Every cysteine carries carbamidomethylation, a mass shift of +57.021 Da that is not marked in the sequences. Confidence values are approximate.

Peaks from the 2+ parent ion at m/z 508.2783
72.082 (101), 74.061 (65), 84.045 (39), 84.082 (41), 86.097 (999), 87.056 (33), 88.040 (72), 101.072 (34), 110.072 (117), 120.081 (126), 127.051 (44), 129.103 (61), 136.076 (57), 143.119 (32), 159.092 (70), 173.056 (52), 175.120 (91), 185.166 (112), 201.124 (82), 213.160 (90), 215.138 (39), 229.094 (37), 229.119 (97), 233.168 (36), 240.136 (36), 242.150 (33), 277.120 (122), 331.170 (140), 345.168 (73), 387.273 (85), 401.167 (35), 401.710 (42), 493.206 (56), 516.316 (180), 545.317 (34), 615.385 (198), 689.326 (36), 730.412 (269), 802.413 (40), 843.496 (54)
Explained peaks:
  175.120 y1
  387.273 y3
  516.316 y4
  615.385 y5
  730.412 y6
  843.496 y7
  173.056 b2
  401.167 b4
  185.166 internal LV-28
  201.124 internal DL-28
  213.160 internal LV
  229.119 internal DL
  72.082 immonium V
  84.045 immonium E-18
  86.097 immonium L/I
  88.040 immonium D
Interpretation: GDLDVELVR - confident
Mods: none; Chemical formula: C43H74N12O16; Theoretical neutral mass: 1014.5346 Da; Error: +7.4 ppm; Taxon: Nematostella vectensis; Neutral mass: 1014.542 Da

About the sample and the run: The material is from Nematostella vectensis. Experimental condition: material: whole polyps (3 females pooled); strain: North Carolina population; treatment: control (20 °C, normal conditions). Protease used: trypsin. Data were collected with HCD fragmentation on Q Exactive.